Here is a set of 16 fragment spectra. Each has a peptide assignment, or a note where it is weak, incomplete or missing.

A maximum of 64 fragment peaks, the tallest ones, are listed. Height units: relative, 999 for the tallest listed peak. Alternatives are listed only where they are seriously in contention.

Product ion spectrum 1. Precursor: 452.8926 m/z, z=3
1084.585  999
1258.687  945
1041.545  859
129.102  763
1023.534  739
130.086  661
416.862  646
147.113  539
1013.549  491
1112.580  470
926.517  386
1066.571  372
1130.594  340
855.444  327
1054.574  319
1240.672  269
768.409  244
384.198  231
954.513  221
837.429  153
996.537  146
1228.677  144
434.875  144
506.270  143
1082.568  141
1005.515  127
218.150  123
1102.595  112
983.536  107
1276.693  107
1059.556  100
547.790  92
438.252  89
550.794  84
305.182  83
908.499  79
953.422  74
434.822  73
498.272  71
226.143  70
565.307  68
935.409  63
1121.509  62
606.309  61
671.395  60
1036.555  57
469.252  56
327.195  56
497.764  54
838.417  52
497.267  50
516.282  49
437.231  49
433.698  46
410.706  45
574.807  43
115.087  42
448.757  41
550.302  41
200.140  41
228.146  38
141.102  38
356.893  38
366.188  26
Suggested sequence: RASS[Phospho]LRDSVSAK
Probability: 50%
Not ruled out: RAS[Phospho]SLRDSVSAK (confidence 50%)
Protein match: 40S ribosomal protein S6 (A0A913XHB6) | Residues: 234-245 | Species: Exaiptasia diaphana
Fragment assignments under the best match:
y_1 147.11
y_2 218.15
y_3 305.18
y_6 606.31
y_8(2+) 438.25
b_2 228.15
b_7(2+) 433.70
b_8 953.42
y_1-18 129.10
y_1-17 130.09
y_2-18 200.14
y_10-98(2+) 516.28
y_11-98 1102.60
b_4-98 384.20
b_6-98(2+) 327.20
b_7-98 768.41
b_8-98 855.44
b_8-18 935.41
b_9-98 954.51
b_10-98 1041.55
b_10-18 1121.51
b_11-98 1112.58

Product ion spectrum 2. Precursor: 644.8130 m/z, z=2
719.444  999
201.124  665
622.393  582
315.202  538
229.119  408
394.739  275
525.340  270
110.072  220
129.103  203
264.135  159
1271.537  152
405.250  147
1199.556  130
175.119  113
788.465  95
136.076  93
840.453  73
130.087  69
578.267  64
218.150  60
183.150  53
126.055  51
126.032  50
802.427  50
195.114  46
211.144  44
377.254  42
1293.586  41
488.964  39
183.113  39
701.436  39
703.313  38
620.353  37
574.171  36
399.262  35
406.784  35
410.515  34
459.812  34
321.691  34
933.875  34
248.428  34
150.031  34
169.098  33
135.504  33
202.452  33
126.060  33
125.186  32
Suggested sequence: VESSS[Phospho]PPPLPAK
Probability: 95%
Mods: phosphorylation on S5 | Elemental formula: C54H90N13O21P | Protein match: phosphatidylinositol-3,4,5-trisphosphate 5-phosphatase (A0A913YKC3) | Residues: 885-896 | Species: Exaiptasia diaphana | Order not fixed by the main ion series: V1-E2, S3-S5, P8-L9, A11-K12
Fragment assignments:
y_2 218.15
y_3 315.20
y_5 525.34
y_6 622.39
y_7 719.44
b_2 229.12
y_1-18 129.10
y_1-17 130.09
y_8-98 788.47
y_8-98(2+) 394.74
a_2 201.12
int. PA 169.10
int. PL-28 183.15
int. PP 195.11
int. PL 211.14
int. PPPL 405.25

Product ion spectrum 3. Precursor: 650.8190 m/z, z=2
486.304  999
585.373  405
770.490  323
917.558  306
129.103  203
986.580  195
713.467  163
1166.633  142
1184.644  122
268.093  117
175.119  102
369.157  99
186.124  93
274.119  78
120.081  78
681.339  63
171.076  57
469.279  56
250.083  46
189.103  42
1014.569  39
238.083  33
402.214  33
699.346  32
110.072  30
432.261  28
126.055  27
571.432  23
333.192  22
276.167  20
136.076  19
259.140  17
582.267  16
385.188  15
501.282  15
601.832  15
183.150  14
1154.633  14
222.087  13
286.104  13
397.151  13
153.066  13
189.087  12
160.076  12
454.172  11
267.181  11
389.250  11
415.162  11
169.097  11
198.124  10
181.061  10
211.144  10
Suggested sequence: ESS[Phospho]FGKVPLTR
Probability: 75%
Not ruled out: ES[Phospho]SFGKVPLTR (confidence 20%)
Protein match: Uncharacterized protein (A0A913WPJ9) | Residues: 210-220 | Species: Exaiptasia diaphana
Fragment assignments under the best match:
y_1 175.12
y_2 276.17
y_3 389.25
y_4 486.30
y_5 585.37
y_6 713.47
y_7 770.49
y_8 917.56
y_2-17 259.14
y_4-17 469.28
y_9-98 986.58
b_3-98 286.10
a_2 189.09
parent-98(2+) 601.83
int. PL-28 183.15
int. GK 186.12
int. PL 211.14
int. FGK 333.19
int. FGKV 432.26
immonium F 120.08

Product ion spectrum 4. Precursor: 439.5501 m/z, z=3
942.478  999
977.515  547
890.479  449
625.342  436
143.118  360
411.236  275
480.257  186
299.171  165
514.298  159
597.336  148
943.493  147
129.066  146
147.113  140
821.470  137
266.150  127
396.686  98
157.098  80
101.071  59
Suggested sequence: AGLSS[Phospho]PVNNHLK
Probability: 90%
Not ruled out: AGLS[Phospho]SPVNNHLK (confidence 10%)
Mods: phosphorylation on S5 | Elemental formula: C53H90N17O20P | Protein match: VWFA domain-containing protein (A0A913XRA2) | Residues: 1012-1023 | Species: Exaiptasia diaphana | Order not fixed by the main ion series: A1-G2, L3-S5, P6-V7, N8-L11
Fragment assignments under the best match:
y_1 147.11
y_5 625.34
y_7 821.47
y_7(2+) 411.24
b_2 129.07
y_8-98 890.48
y_9-98 977.52
a_2 101.07

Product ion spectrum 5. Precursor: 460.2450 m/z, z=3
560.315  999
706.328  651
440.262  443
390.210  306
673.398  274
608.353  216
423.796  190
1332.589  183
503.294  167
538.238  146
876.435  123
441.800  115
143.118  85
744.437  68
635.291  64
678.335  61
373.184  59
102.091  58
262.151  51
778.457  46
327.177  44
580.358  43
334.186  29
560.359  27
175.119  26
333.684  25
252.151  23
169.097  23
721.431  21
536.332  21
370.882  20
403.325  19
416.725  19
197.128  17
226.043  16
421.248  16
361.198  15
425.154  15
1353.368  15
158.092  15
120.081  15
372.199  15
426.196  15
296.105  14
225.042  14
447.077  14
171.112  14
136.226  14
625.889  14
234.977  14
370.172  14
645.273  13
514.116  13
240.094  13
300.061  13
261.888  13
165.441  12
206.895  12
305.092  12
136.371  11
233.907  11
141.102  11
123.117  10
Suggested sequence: RTS[Phospho]LPALGIQSR
Probability: 60%
Not ruled out: RT[Phospho]SLPALGIQSR (confidence 35%)
Protein match: Phosphodiesterase (A0A913XXH7) | Residues: 252-263 | Species: Exaiptasia diaphana
Fragment assignments under the best match:
y_1 175.12
y_2 262.15
y_3 390.21
y_4 503.29
y_4(2+) 252.15
y_5 560.32
y_6 673.40
y_7 744.44
y_8(2+) 421.25
b_3 425.15
b_4 538.24
b_5 635.29
b_6 706.33
b_8 876.44
y_1-17 158.09
y_3-18 372.20
y_3-17 373.18
b_3-98 327.18
b_4-98 440.26
b_6-98 608.35
b_7-98 721.43
b_8-98 778.46
a_6 678.34
int. PA-28 141.10
int. LG-28 143.12
int. PA 169.10
int. LG 171.11

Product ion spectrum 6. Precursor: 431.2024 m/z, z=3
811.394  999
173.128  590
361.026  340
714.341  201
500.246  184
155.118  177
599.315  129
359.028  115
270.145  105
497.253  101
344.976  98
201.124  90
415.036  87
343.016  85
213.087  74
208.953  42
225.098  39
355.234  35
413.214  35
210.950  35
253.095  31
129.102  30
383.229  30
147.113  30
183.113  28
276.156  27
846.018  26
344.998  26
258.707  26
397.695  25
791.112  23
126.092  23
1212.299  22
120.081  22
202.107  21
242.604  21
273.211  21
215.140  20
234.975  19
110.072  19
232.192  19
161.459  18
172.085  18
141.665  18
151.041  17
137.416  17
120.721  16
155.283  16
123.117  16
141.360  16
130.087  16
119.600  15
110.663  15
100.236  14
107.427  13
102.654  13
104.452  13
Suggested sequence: SLS[Phospho]LPDVSHEK
Probability: 99%
Mods: phosphorylation on S3 | Elemental formula: C52H87N14O22P | Protein match: Ras association domain-containing protein 1-like (A0A913XZL1) | Residues: 85-95 | Species: Exaiptasia diaphana | Order not fixed by the main ion series: S1-L2, S3-L4
Fragment assignments:
y_1 147.11
y_2 276.16
y_3 413.21
y_4 500.25
y_5 599.32
y_6 714.34
y_7 811.39
b_2 201.12
y_1-18 129.10
y_1-17 130.09
y_9-98(2+) 497.25
b_2-18 183.11
b_3-98 270.15
b_4-98 383.23
a_2 173.13
int. PD 213.09
int. SH 225.10
immonium H 110.07

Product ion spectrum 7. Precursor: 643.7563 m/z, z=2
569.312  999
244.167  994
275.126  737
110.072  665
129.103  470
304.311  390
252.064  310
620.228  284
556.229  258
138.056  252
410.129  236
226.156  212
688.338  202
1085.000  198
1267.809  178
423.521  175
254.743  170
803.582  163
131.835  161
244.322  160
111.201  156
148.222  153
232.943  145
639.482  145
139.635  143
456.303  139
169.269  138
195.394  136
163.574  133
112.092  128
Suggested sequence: HHEM[Oxidation]S[Phospho]PPMPK
Probability: 90%
Mods: oxidation on M4 and phosphorylation on S5 | Elemental formula: C51H80N15O18PS2 | Order not fixed by the main ion series: E3-S5, P6-M8, P9-K10
Fragment assignments:
y_2 244.17
y_5 569.31
b_2 275.13
y_1-18 129.10
y_2-18 226.16
b_5-98 620.23
immonium H 110.07

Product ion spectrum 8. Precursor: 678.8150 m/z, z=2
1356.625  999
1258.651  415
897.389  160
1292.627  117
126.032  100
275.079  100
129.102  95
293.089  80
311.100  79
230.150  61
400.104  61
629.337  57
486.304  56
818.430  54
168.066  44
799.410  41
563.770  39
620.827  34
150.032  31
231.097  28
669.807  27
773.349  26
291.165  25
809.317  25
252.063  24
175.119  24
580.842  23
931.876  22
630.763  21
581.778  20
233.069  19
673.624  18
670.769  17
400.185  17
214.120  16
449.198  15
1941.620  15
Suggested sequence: TETKPM[Oxidation]S[Phospho]PITR
Probability: 90%
Mods: oxidation on M6 and phosphorylation on S7 | Elemental formula: C53H94N15O22PS | Order not fixed by the main ion series: T1-E2, T3-K4, P5-S7, P8-T10
Fragment assignments:
y_1 175.12
y_4 486.30
y_7 897.39
y_7(2+) 449.20
y_9(2+) 563.77
b_2 231.10
y_7-98 799.41
b_7-98 773.35
parent-18(2+) 669.81
parent 1356.63

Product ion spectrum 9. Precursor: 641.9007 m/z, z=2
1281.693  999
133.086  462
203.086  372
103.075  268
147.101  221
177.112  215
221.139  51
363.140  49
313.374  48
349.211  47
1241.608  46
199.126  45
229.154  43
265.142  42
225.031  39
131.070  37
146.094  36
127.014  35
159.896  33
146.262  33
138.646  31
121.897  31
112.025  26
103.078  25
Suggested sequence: unidentified

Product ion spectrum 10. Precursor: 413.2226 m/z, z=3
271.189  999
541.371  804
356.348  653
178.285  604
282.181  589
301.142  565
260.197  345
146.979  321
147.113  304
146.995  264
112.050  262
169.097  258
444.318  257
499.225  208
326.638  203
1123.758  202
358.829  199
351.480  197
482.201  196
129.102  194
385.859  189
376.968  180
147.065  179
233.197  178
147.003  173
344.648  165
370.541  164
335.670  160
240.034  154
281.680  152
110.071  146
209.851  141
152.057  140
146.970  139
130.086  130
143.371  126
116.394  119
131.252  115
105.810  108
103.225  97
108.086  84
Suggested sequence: SQHEQSPAIIK
Probability: 90%
Mods: none | Elemental formula: C53H88N16O18 | Protein match: Spectrin alpha chain (A0A913XIN2) | Residues: 1992-2002 | Species: Exaiptasia diaphana | Order not fixed by the main ion series: S1-E4, Q5-S6, A8-I9
Fragment assignments:
y_1 147.11
y_2 260.20
y_4 444.32
y_5 541.37
y_5(2+) 271.19
b_4 482.20
y_1-18 129.10
y_1-17 130.09
int. PAI 282.18
immonium H 110.07

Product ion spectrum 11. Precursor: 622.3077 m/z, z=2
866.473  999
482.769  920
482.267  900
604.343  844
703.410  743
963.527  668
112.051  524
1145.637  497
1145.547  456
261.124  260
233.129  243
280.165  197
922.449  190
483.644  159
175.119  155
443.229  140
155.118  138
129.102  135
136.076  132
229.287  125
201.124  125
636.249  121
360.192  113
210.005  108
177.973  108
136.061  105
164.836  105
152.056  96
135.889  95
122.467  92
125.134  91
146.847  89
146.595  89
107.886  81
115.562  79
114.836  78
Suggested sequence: S[Phospho]LPYVTTNIR
Probability: 95%
Mods: phosphorylation on S1 | Elemental formula: C52H87N14O19P | Protein match: DED domain-containing protein (A0A913XN28) | Residues: 266-275 | Species: Exaiptasia diaphana | Order not fixed by the main ion series: S1-L2, T6-I9
Fragment assignments:
y_1 175.12
y_5 604.34
y_6 703.41
y_7 866.47
y_8 963.53
y_8(2+) 482.27
b_3-98 280.17
b_4-98 443.23
int. VT 201.12
int. PY-28 233.13
int. PY 261.12
int. PYV 360.19
immonium Y 136.08
y_8(2+) isotope 482.77

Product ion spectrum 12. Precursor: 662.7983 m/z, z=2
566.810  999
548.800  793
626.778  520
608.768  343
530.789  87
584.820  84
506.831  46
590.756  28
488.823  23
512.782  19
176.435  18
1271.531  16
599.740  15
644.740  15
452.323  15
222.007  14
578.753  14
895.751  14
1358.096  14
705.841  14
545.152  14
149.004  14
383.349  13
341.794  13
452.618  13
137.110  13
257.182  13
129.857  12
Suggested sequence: none found

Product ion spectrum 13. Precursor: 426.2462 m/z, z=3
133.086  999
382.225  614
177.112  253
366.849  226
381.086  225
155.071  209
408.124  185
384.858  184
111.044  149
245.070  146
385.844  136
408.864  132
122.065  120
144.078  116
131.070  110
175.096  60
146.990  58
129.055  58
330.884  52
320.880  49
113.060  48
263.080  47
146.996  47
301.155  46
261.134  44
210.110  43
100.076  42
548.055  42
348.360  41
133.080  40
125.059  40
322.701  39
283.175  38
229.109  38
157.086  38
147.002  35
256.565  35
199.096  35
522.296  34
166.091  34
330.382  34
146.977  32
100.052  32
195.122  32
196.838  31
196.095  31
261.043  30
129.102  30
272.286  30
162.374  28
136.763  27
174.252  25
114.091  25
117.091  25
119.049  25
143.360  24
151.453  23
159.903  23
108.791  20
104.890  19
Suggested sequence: no peptide assigned

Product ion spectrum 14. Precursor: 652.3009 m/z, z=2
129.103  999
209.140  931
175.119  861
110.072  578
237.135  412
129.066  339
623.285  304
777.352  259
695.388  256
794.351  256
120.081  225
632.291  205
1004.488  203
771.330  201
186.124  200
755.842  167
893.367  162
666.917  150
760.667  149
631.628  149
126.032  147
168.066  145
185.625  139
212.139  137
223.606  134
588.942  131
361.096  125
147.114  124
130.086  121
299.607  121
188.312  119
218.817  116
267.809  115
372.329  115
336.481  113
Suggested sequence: no reliable match

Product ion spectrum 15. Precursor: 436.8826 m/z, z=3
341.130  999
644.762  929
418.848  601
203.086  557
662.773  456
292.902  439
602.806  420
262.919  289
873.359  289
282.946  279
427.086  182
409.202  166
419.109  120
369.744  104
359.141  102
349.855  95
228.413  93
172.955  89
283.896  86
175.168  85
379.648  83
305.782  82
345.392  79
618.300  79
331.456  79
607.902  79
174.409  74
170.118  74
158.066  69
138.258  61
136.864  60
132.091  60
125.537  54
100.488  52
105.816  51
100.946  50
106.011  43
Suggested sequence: not identified

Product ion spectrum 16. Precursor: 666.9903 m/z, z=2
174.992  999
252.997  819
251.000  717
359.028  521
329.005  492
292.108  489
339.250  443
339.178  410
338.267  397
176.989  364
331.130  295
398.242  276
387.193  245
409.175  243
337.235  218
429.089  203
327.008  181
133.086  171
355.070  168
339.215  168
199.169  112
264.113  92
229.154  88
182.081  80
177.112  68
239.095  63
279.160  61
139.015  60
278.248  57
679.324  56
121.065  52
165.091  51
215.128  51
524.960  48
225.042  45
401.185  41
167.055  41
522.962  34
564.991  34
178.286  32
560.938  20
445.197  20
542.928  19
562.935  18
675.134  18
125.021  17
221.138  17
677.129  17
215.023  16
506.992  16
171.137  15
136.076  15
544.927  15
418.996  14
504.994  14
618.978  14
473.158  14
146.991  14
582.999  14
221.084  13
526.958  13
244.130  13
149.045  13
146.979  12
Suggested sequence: no peptide assigned

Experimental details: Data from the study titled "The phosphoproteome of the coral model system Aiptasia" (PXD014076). The analysed material came from Exaiptasia diaphana. The digest was prepared with trypsin. Fragments with a clear isotope pattern were recalculated as singly charged ions.